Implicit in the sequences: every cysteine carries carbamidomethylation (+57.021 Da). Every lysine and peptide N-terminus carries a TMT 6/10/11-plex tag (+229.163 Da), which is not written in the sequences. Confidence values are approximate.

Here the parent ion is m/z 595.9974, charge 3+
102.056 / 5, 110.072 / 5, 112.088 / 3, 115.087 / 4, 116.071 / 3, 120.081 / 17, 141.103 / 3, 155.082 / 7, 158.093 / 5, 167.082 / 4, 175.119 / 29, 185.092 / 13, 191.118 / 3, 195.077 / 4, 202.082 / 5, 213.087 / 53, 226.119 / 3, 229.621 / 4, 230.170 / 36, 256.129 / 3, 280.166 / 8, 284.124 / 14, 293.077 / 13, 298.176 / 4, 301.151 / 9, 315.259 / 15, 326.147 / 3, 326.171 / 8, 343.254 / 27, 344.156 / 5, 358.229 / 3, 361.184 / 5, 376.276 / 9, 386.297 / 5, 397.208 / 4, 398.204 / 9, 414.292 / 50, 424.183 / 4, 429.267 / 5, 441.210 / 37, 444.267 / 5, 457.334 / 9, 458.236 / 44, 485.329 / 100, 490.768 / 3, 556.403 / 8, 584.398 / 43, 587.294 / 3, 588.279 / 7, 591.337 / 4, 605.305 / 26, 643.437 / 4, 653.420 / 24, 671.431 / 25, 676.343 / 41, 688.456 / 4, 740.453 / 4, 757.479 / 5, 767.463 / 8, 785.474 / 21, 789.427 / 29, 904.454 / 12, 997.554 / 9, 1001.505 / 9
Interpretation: IAAVSNPDIAFPGER
ID confidence: 0.99
Modifications: only the fixed ones
Theoretical neutral mass: 1784.9624 Da
Matched intensity: 89%
Bonds covered: 13 of 14
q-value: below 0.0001
Taxon: Mus musculus
Order not shown by the fragments: G13-E14
Ion assignments:
Imm-E: 102.056
Imm-R-NH3: 112.088
Imm-F: 120.081
int. PG: 155.082
y1-NH3: 158.093
y1: 175.119
int. PD-CO: 185.092
int. SN: 202.082
int. PD: 213.087
y4^2: 229.621
tag ion: 230.170
int. PGE: 284.124
int. VSN: 301.151
a1: 315.259
int. PDI: 326.171
b1: 343.254
y3-NH3: 344.156
y3: 361.184
a2: 386.297
int. PDIA: 397.208
int. VSNP: 398.204
b2: 414.292
y4-NH3: 441.210
a3: 457.334
y4: 458.236
b3: 485.329
a4: 556.403
b4: 584.398
y5-H2O: 587.294
y5-NH3: 588.279
y5: 605.305
a5: 643.437
b5-H2O: 653.420
b5: 671.431
y6: 676.343
a6: 757.479
b6-H2O: 767.463
b6: 785.474
y7: 789.427
y8: 904.454
b8: 997.554
y9: 1001.505

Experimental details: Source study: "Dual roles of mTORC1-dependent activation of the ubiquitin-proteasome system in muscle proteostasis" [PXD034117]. This sample is of Mus musculus origin. Proteins were subjected to digestion with trypsin. MS/MS acquired on Q Exactive HF.